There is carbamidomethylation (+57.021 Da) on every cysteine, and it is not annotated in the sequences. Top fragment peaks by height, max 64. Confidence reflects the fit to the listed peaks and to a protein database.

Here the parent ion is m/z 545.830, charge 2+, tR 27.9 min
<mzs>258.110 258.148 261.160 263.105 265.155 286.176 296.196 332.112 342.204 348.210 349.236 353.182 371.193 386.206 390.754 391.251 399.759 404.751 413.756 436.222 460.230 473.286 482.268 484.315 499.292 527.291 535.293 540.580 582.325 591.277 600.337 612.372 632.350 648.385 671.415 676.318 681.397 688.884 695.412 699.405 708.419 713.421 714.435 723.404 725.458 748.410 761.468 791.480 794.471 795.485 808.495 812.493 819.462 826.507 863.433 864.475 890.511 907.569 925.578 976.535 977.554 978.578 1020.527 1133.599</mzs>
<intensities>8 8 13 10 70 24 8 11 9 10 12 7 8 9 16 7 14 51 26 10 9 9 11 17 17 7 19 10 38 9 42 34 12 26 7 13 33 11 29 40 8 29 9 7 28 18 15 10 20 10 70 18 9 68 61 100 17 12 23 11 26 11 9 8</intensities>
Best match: IIKEQLTVF 99%
Matched intensity: 42%; Cleavages seen: 6 of 8; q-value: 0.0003; Protein match: DNA-directed RNA polymerase subunit alpha (rpoA, Q1D748); Position in protein: 226-234; Species: Myxococcus xanthus; Specificity: one end was not made by the enzyme
Identified fragments:
y2	265.155
y7	864.475
b4	484.315
b5	612.372
b6	725.458
b7	826.507
b7^2	413.756
b8	925.578
b7-H2O	808.495
b7-H2O^2	404.751
b8-H2O	907.569
int(EQ)	258.110
int(KE)	258.148
int(EQL-H2O)	353.182
int(EQL)	371.193
int(KEQ)	386.206
int(IKEQ)	499.292

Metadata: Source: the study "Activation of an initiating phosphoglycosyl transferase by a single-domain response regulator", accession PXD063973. The specimen is from Myxococcus xanthus DK 1622. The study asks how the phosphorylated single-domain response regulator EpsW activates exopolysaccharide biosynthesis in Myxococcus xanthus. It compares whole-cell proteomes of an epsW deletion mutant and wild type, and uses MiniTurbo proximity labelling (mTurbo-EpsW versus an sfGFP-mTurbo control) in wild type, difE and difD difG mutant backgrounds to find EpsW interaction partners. Sample details: strain: DK1622 background; material: cells. The proteins underwent trypsin digestion. Peptides were fragmented with HCD and the spectra were recorded on Orbitrap Exploris 480.